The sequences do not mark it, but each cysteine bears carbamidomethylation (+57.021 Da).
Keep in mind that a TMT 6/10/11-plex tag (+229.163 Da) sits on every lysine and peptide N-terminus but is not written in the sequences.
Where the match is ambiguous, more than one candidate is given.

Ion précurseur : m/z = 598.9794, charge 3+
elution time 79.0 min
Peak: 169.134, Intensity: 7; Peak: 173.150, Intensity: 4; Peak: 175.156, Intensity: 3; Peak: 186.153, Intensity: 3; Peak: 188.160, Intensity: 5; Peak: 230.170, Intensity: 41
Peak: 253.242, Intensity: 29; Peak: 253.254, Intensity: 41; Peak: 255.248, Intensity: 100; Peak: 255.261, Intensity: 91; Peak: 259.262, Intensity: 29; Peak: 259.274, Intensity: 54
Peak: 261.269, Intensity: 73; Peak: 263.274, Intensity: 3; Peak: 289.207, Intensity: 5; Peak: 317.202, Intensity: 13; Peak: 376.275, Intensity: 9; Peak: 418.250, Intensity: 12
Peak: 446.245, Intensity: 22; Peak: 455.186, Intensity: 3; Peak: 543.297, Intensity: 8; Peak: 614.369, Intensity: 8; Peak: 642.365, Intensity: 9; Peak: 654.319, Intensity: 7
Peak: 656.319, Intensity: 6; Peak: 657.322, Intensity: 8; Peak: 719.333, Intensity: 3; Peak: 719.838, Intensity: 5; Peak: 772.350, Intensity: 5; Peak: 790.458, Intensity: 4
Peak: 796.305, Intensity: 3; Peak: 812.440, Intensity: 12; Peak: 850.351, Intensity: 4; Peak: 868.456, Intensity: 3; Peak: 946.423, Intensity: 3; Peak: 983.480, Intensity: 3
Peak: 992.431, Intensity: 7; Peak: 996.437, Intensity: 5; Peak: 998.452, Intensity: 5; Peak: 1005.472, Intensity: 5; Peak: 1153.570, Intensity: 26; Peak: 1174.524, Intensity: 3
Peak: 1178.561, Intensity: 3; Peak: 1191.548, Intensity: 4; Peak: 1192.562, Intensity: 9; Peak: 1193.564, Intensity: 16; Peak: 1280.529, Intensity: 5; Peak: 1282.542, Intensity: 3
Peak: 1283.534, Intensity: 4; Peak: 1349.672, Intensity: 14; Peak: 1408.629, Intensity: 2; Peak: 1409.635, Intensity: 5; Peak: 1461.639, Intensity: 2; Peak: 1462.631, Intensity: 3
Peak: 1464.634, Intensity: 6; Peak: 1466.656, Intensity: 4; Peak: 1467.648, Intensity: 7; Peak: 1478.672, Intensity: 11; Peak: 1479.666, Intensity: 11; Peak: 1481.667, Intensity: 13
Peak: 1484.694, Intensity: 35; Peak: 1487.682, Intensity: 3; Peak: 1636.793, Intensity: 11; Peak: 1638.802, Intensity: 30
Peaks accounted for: 376.275 y1 +K; 790.458 y6; 1153.570 y9 +PED(na); 317.202 b1 +S; 446.245 b2 +E; 543.297 b3 +P; 642.365 b4 +V; 868.456 b6 +PE; 1005.472 b7 +D(na); 289.207 a1; 418.250 a2; 614.369 a4; 230.170 whole tag
Interpretation: SEPVPEDNSGGVK + a sodium ion in place of a proton (+21.982 Da) (site open)
Probability correct: 40%
Other possibilities: none found
Precursor neutral mass: 1793.916 Da

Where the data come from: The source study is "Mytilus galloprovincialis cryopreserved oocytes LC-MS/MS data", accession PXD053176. The analysed material came from Mytilus galloprovincialis. Experimental condition: material: oocytes; multiplexed conditions: seawater control, DMSO 1.5 M, ethylene glycol 1.5 M, each cryoprotectant with flash freezing or monitored slow freezing; fraction: 1. The protease used was trypsin. For these measurements the instrument was LTQ Orbitrap Elite.